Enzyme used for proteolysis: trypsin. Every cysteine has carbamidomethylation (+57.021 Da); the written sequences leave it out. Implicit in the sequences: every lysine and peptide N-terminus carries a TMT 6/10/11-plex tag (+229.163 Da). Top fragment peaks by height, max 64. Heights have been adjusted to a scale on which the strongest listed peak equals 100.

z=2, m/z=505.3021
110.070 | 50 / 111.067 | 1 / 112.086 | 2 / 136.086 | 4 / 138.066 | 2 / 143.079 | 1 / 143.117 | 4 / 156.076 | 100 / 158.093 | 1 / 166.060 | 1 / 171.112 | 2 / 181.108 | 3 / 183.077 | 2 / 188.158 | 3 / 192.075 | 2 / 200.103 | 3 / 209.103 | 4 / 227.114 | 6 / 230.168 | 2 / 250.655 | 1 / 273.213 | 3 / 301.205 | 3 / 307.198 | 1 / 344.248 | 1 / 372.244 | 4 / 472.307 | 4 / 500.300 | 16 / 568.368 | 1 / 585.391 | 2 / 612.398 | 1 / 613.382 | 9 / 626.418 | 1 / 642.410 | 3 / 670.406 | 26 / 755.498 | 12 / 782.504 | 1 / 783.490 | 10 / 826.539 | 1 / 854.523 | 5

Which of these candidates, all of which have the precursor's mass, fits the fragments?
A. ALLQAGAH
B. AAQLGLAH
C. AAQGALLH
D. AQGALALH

B. Looking at matched b and y ions, we get 5 for A, 9 for B, 5 for C and 4 for D.

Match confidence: very strong
Marked peaks: H immonium 110.070 | y_1-H2O+ 138.066 | internal LG-CO 143.117 | y_1+ 156.076 | internal LG 171.112 | internal AQ 200.103 | y_2-H2O+ 209.103 | y_2+ 227.114 | cleaved tag 230.168 | a_1+ 273.213 | b_1+ 301.205 | a_2+ 344.248 | b_2+ 372.244 | a_3+ 472.307 | b_3+ 500.300 | a_4+ 585.391 | b_4+ 613.382 | a_5+ 642.410 | b_5+ 670.406 | a_6+ 755.498 | b_6+ 783.490 | b_7+ 854.523